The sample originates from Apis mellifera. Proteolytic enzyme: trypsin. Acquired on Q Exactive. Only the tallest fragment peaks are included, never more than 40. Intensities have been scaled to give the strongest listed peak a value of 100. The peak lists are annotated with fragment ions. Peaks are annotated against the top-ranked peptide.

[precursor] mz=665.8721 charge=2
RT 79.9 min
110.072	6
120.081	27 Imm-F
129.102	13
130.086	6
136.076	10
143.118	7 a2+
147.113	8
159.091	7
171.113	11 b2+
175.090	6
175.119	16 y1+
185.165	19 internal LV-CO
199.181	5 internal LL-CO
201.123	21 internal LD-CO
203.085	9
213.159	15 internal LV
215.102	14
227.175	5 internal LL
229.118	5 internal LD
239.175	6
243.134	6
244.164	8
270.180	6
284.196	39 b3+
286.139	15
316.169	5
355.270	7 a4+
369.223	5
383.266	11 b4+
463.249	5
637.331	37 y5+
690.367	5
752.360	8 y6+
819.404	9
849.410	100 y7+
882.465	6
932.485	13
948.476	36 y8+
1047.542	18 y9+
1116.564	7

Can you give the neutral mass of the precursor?
The calculation (m/z − 1.00728) × 2 returns 1329.730 Da.

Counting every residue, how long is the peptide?
Length: 12 residues.

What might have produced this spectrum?
GLLVVPDSFLDR
Match confidence: confident, 99%